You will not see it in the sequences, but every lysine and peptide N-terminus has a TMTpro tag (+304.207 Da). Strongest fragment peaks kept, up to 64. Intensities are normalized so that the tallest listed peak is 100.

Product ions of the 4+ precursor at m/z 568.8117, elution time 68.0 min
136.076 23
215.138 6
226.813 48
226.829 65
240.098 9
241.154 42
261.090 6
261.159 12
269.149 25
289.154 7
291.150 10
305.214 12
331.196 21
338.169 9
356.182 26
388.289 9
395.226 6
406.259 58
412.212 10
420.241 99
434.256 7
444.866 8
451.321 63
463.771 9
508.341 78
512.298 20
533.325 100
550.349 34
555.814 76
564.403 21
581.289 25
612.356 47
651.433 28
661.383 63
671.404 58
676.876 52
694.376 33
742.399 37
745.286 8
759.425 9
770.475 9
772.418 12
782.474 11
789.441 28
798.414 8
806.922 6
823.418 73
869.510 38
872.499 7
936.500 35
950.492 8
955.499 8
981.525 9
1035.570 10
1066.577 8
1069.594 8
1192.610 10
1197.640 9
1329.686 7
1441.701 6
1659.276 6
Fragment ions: y1 451.321 | y4(2+) 406.259 | y5(2+) 463.771 | y6(2+) 512.298 | y7(2+) 555.814 | y8(2+) 612.356 | y9(2+) 676.876 | y10(2+) 742.399 | b1 420.241 | b2 533.325 | b3 661.383 | b4 789.441 | b4-17 772.418 | int. ME 261.090 | intact tag 305.214
What it could be:
* DLQQMEISPDGFRK (prob. 0.99)
Formula: C87[13C]14H164N22[15N]4O30S | Calculated monoisotopic mass: 2271.2178 Da | Error: -0.1 ppm | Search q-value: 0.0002 | Source protein: Uncharacterized protein (Bd2680, Q6MJT8) | Protein positions: 881-894 | Organism: Bdellovibrio bacteriovorus | Residues whose order the peaks leave open: G11-R13

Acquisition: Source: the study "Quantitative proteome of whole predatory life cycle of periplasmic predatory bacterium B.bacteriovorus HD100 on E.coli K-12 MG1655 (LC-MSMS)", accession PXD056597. The biological material was derived from Bdellovibrio bacteriovorus HD100. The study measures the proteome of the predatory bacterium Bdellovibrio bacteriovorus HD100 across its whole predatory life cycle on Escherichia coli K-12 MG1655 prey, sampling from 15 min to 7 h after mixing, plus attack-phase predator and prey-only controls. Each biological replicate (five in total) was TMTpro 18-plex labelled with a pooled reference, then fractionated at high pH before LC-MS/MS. Sample details: strain: HD100 and K-12 MG1655; material: cell pellet; genotype: wild type; medium: Ca/HEPES buffer. The sample was digested using trypsin. Spectrometer: Orbitrap Fusion Lumos.